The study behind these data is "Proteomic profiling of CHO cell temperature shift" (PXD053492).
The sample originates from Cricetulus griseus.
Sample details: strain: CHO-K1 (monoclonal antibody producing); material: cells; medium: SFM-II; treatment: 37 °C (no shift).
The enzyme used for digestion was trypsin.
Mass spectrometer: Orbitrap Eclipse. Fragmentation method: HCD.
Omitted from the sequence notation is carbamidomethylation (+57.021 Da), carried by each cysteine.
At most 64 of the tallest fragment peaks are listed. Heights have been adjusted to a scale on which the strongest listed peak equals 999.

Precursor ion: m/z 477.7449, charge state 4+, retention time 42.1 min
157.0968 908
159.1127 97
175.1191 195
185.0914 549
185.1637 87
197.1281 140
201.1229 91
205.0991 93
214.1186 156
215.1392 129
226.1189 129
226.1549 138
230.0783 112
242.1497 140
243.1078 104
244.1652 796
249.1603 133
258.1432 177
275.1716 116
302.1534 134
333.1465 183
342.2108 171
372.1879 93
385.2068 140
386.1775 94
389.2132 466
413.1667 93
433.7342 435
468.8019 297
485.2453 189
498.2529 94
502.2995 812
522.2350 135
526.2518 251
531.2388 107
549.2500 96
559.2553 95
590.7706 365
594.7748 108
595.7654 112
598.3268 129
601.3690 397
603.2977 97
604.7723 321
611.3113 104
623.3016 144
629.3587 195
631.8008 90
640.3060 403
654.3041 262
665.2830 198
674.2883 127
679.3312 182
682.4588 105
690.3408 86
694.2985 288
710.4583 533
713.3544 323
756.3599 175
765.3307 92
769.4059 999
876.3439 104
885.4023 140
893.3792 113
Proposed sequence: KNVCGDSDKGFVVINQK [99%]
PTMs: only the fixed ones
Calculated monoisotopic mass: 1906.9571 Da
Mass error: -3.5 ppm
Explained intensity: 26%
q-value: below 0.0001
Residues whose order the peaks leave open: K1-V3, C4-G5, S7-D8, K9-G10, Q16-K17
Assigned peaks: [(502.30, "y4"), (389.21, "y3"), (601.37, "y5"), (604.77, "b11(2+)"), (654.30, "b12(2+)"), (258.14, "y2-17"), (342.21, "b3"), (522.24, "b10-18(2+)"), (226.12, "b2-17"), (674.29, "b6"), (275.17, "y2"), (595.77, "b11-18(2+)"), (531.24, "b10(2+)"), (243.11, "b4-17(2+)"), (876.34, "b8"), (559.26, "b5"), (372.19, "y3-17")]